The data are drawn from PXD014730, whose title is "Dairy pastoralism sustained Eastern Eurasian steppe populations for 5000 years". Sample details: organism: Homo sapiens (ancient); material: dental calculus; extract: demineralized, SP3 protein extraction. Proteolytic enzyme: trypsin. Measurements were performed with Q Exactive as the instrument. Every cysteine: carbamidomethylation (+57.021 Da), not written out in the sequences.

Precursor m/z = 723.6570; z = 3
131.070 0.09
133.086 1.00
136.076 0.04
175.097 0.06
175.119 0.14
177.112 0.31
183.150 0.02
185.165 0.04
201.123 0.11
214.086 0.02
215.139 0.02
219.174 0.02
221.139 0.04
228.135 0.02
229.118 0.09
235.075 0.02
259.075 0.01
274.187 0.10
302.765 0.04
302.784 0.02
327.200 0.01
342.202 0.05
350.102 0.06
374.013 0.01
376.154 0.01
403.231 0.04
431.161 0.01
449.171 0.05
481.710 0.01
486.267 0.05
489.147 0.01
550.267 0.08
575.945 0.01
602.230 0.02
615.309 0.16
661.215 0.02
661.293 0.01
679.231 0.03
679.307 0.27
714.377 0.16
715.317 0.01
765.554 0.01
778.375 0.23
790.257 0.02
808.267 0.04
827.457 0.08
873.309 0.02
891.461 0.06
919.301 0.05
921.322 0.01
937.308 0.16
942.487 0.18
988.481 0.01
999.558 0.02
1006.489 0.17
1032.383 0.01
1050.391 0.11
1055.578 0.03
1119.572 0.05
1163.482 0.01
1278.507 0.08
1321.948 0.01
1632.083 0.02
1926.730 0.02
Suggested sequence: SDM(ox)VDDEELLDLVEM(ox)EVR
Match confidence: 98%
Not ruled out: none found
PTMs: oxidation on M3 and oxidation on M15
Chemical formula: C88H145N21O38S2
Theoretical neutral mass: 2167.9501 Da
Precursor error: -0.4 ppm
Matched intensity: 55%
Bonds covered: 14 of 17
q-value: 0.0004
Observed mass: 2167.949 Da
Order not shown by the fragments: S1-M3
Ion assignments: 175.119 y1, 274.187 y2, 342.202 LLD internal, 350.102 b3, 376.154 VEM(ox) internal, 403.231 y3, 431.161 b4-H2O, 449.171 b4, 486.267 y4-CH4SO, 489.147 DDEE internal, 550.267 y4, 615.309 y5-CH4SO, 661.215 b6-H2O, 661.293 y5-H2O, 679.231 b6, 679.307 y5, 714.377 y6-CH4SO, 778.375 y6, 790.257 b7-H2O, 808.267 b7, 827.457 y7-CH4SO, 873.309 b8-CH4SO, 891.461 y7, 919.301 b8-H2O, 937.308 b8, 942.487 y8-CH4SO, 988.481 y8-H2O, 1006.489 y8, 1032.383 b9-H2O, 1050.391 b9, 1055.578 y9-CH4SO, 1119.572 y9, 1163.482 b10, 1278.507 b11